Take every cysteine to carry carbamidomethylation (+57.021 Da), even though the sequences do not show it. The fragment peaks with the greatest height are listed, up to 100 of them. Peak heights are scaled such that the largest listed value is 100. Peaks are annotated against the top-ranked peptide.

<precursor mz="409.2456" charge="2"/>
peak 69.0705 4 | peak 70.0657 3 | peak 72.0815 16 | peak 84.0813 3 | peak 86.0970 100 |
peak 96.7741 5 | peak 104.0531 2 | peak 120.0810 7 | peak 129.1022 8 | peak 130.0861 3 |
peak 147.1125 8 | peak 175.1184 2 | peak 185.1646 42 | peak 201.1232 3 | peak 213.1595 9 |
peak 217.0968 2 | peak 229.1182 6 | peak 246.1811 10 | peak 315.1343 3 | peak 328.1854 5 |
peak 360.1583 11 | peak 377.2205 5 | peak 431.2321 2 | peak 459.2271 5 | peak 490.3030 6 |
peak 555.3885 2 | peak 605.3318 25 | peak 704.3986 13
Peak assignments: 72.0815 (imm. V), 84.0813 (imm. K-NH3), 86.0970 (imm. L/I), 104.0531 (imm. M), 129.1022 (y1-H2O), 130.0861 (y1-NH3), 147.1125 (y1), 185.1646 (a2), 201.1232 (int DL-CO), 213.1595 (b2), 229.1182 (int DL), 246.1811 (y2), 328.1854 (b3), 360.1583 (int DLM), 377.2205 (y3), 459.2271 (int VDLM), 490.3030 (y4), 605.3318 (y5), 704.3986 (y6)
Best hit: IVDLMVK (secure)
Chemical formula: C37H68N8O10S; Monoisotopic mass: 816.4779 Da; Error: -1.5 ppm; Cleavages seen: 6 of 6

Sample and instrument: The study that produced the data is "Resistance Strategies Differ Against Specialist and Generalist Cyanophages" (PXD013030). Sample details: organism: Synechococcus; treatment: cyanophage infection. Proteins were cut into peptides with trypsin. Instrument used: Q Exactive. Fragmentation used: HCD.